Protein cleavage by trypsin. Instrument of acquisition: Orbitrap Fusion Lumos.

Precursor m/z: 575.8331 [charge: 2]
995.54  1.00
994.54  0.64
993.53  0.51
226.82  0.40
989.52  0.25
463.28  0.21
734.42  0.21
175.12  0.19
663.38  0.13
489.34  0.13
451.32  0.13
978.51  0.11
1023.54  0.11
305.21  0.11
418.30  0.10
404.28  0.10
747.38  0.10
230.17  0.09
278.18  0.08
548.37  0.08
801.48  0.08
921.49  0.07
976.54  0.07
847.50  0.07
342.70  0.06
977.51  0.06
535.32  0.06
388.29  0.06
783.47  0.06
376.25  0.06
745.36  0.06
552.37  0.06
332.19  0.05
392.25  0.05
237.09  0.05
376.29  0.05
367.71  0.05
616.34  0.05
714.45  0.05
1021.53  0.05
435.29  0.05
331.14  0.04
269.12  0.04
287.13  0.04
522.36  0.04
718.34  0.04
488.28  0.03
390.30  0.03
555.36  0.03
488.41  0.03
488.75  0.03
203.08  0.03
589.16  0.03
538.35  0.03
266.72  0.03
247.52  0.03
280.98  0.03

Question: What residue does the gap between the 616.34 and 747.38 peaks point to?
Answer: The separation is 131.04, consistent with methionine (M) at residue mass 131.04.

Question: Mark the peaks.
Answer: 175.12 = y1 +R, 488.28 = y4 +ALE, 616.34 = y5 +Q, 747.38 = y6 +M, 404.28 = b1 +(tmtpro)-V, 535.32 = b2 +M, 663.38 = b3 +Q, 734.42 = b4 +A, 847.50 = b5 +L, 976.54 = b6 +E, 287.13 = y2-NH3, 376.29 = a1, 305.21 = tag ion

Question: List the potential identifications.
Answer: (tmtpro)-VMQALER
Estimated confidence: confident

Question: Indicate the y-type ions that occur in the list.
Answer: y1, y4, y5 and y6.

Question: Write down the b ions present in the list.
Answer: b1, b2, b3, b4, b5 and b6.